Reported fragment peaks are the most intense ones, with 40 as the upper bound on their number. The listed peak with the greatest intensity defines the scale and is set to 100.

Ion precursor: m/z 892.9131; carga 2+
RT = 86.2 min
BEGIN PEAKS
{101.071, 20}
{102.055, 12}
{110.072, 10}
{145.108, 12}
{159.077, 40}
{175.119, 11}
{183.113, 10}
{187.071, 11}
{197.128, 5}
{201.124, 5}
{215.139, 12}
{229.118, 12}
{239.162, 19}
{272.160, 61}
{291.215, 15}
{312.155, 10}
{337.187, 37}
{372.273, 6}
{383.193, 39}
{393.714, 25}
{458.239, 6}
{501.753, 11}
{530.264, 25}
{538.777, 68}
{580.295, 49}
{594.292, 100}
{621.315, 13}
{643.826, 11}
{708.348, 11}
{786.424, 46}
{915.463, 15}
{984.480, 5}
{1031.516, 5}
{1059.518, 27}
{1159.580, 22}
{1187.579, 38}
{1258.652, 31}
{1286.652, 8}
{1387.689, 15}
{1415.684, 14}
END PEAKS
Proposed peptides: {"[iTRAQ4plex]-IREQDESGQVEIS[Phospho]A": 0.99}
PTMs: an iTRAQ 4-plex tag on the N-terminus and phosphorylation on S13
Formula: C67[13C]3H118N20[15N]O31P
Mass error: +0.3 ppm
Bond coverage: 7 of 13
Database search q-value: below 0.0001
From protein: Hepatic and glial cell adhesion molecule (Hepacam, Q640R3)
Protein positions: 405-418
Protein's organism: Mus musculus
Measured neutral mass: 1783.812 Da
Order not fixed by the main ion series: I1-D5, I12-A14
Peak identities:
BEGIN PEAKS
{101.071, 20} "imm(Q)"
{102.055, 12} "imm(E)"
{110.072, 10} "?"
{145.108, 12} "cleaved tag"
{159.077, 40} "y2-H3PO4"
{175.119, 11} "?"
{183.113, 10} "?"
{187.071, 11} "?"
{197.128, 5} "?"
{201.124, 5} "int VE-CO"
{215.139, 12} "?"
{229.118, 12} "int VE"
{239.162, 19} "?"
{272.160, 61} "y3-H3PO4"
{291.215, 15} "?"
{312.155, 10} "?"
{337.187, 37} "?"
{372.273, 6} "?"
{383.193, 39} "?"
{393.714, 25} "?"
{458.239, 6} "?"
{501.753, 11} "b7++"
{530.264, 25} "b8++"
{538.777, 68} "?"
{580.295, 49} "?"
{594.292, 100} "b9++"
{621.315, 13} "?"
{643.826, 11} "b10++"
{708.348, 11} "b11++"
{786.424, 46} "b5"
{915.463, 15} "b6"
{984.480, 5} "b7-H2O"
{1031.516, 5} "?"
{1059.518, 27} "b8"
{1159.580, 22} "a9"
{1187.579, 38} "b9"
{1258.652, 31} "a10"
{1286.652, 8} "b10"
{1387.689, 15} "a11"
{1415.684, 14} "b11"
END PEAKS

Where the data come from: Species of origin: Mus musculus. The study asks how type I interferon (IFN-α) changes protein phosphorylation in the brain. Primary mouse microglia and astrocytes were treated with IFN-α for 0, 5, 15 and 30 min, and cerebella of transgenic GIFN39 mice with brain-targeted IFN-α production were compared with wild-type mice. Conditions were multiplexed with isobaric labels, and peptides were split into phospho-enriched and non-phosphorylated populations with HILIC fractionation. The sample: material: primary astrocytes; extract: singly phosphorylated peptides; fraction: 2. The digest was prepared with trypsin. Recorded on Q Exactive.